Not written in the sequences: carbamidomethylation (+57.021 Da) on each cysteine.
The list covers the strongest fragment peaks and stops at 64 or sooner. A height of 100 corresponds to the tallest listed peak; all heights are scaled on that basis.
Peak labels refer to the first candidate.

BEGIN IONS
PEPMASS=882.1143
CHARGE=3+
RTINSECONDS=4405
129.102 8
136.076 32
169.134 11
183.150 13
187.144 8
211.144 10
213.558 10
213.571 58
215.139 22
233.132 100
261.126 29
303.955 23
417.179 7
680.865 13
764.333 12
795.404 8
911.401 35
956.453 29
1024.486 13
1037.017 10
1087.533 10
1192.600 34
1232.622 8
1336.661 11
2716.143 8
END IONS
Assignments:
m/z 764.333: y7
m/z 911.401: y8
m/z 1024.486: y9
m/z 1336.661: y12
m/z 1037.017: y18^2
m/z 1087.533: y19^2
m/z 1192.600: y21^2
m/z 795.404: y21^3
m/z 261.126: b2
m/z 233.132: a2
m/z 183.150: internal LP-CO
m/z 187.144: internal LT-CO
m/z 211.144: internal LP
m/z 215.139: internal LT
Sequence: M[Oxidation]LPLTEENKHVAQLLFSSGTCPR
How sure: 0.90
Could also be: none
Mods: oxidation on M1; Precursor mass error: +2.3 ppm; Share of listed intensity explained: 60%; Backbone bonds with an ion: 7 of 22; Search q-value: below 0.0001; From protein: tRNA pseudouridine synthase Pus10 (Pus10, Q9D3U0); Residues: 1-23; Organism: Mus musculus; Measured neutral mass: 2643.321 Da; Residues the ladder does not order: M1-L2, P3-L4, E6-V11, A12-L14, S17-R23

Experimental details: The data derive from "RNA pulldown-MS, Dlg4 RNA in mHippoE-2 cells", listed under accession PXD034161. Source species: Mus musculus. Sample conditions: strain: mHippoE-2; material: hippocampal cell line lysate; extract: RNA pulldown, streptavidin-agarose, biotin elution. Proteins were digested with trypsin. The peptides were measured on Q Exactive HF.